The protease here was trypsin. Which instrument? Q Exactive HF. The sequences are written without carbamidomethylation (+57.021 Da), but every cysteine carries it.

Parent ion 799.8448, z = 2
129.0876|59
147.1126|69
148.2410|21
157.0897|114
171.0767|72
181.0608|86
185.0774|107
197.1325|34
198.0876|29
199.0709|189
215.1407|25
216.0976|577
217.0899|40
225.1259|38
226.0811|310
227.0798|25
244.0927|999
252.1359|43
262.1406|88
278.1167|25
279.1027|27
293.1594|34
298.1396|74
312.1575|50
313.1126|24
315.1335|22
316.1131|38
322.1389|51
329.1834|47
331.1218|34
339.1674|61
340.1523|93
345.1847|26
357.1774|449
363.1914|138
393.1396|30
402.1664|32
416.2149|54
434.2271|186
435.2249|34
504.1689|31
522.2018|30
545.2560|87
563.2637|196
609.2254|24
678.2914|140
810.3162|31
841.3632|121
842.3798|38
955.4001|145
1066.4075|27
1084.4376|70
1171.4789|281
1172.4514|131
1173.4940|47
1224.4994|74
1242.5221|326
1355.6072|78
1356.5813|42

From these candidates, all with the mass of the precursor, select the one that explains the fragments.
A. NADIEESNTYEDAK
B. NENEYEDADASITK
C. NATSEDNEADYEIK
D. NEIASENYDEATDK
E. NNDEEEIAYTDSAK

D fits best.

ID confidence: confident, 99%
Peak labels: y1 (147.11); a2 (216.10); b2-H2O (226.08); b2 (244.09); y2 (262.14); int. NY (278.12); int. DEA (316.11); a3 (329.18); b3-H2O (339.17); b3-NH3 (340.15); b3 (357.18); y3 (363.19); int. NYD (393.14); y4-H2O (416.21); y4 (434.23); y5-H2O (545.26); y5 (563.26); y6 (678.29); y7 (841.36); y8 (955.40); y9 (1084.44); y10 (1171.48); y11-H2O (1224.50); y11 (1242.52); y12 (1355.61)